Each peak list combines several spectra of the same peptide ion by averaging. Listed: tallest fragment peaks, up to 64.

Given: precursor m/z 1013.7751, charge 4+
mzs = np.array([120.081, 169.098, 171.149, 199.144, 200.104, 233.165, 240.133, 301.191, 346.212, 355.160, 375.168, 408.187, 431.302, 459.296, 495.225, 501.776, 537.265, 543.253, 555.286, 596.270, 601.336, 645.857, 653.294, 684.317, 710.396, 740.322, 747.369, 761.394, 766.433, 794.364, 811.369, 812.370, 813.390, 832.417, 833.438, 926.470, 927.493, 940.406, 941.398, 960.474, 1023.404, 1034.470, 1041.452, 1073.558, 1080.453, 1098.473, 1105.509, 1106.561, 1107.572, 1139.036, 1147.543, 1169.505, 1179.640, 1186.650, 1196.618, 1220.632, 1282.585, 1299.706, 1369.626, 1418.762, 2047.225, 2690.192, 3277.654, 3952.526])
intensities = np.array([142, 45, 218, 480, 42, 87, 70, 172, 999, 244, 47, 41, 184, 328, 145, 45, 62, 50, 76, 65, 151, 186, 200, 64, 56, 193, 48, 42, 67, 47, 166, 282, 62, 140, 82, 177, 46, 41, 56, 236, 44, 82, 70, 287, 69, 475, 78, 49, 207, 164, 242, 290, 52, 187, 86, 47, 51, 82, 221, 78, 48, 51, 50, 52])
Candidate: VVFIPN[+0.9840]YSVSLAQLIIPAADLSEQISLAGTEASGTSNM[+15.9949]K, probability 0.55; VVFIPNYSVSLAQLIIPAADLSEQ[+0.9840]ISLAGTEASGTSNM[+15.9949]K, probability 0.25; VVFIPNYSVSLAQ[+0.9840]LIIPAADLSEQISLAGTEASGTSNM[+15.9949]K, probability 0.10
The peaks do not settle the modification site.
Fragment matches (best match):
Imm-F	120.08
int PA	169.10
a2	171.15
b2	199.14
int AQ	200.10
int PAA	240.13
b3	346.21
int PAAD	355.16
y3	408.19
a4	431.30
b4	459.30
y4	495.23
y5	596.27
y6	653.29
y7	740.32
y8-CH4SO	747.37
y8	811.37
y9	940.41
y11-CH4SO	1034.47
y10	1041.45
y11-H2O	1080.45
y11	1098.47
y12-CH4SO	1105.51
b10	1107.57
y23-NH3^2	1139.04
y23^2	1147.54
y12	1169.51
y13	1282.59
y14	1369.63

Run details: Organism: Escherichia coli. Fragmentation mode: HCD.